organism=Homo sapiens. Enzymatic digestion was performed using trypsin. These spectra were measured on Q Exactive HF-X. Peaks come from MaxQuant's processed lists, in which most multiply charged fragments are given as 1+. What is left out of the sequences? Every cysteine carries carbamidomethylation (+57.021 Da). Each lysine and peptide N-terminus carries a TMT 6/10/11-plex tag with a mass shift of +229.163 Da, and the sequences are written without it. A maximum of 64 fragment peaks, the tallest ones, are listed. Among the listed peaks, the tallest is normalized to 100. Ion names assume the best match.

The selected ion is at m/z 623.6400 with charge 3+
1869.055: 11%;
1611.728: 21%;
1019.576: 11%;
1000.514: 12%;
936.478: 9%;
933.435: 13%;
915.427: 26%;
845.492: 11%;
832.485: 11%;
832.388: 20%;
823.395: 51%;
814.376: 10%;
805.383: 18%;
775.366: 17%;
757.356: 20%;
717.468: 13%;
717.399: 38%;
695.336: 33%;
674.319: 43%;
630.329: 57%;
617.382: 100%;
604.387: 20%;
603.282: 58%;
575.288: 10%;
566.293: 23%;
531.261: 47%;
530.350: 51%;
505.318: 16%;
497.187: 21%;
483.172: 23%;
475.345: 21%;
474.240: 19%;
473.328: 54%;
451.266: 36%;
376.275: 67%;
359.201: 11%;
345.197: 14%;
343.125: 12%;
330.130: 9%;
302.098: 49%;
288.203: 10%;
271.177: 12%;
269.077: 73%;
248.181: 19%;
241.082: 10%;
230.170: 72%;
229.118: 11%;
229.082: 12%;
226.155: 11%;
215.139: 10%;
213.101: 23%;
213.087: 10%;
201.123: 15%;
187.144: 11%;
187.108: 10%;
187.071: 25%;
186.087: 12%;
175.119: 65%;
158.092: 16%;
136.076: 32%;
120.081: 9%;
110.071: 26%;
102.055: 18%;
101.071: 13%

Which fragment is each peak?
- 101.07: immonium Q
- 102.06: immonium E
- 136.08: immonium Y
- 158.09: y(1)-NH3
- 175.12: y(1)
- 230.17: cleaved tag
- 271.18: y(2)-NH3
- 288.20: y(2)
- 330.13: int. EEA
- 345.20: b(1)
- 451.27: y(3)
- 474.24: b(2)
- 566.29: y(4)
- 575.29: a(3)
- 603.28: b(3)
- 674.32: b(4)
- 695.34: y(5)
- 757.36: b(5)-H2O
- 775.37: b(5)
- 805.38: y(6)-H2O
- 814.38: b(6)-H2O
- 823.40: y(6)
- 832.39: b(6)
- 915.43: b(7)-H2O
- 933.44: b(7)
- 936.48: y(7)

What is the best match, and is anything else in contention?
- DEEATGTIQEDYLR, probability 0.99

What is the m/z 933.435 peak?
At m/z 933.435: b(7), corresponding to the first 7 residues (DEEATGT), charge 1+.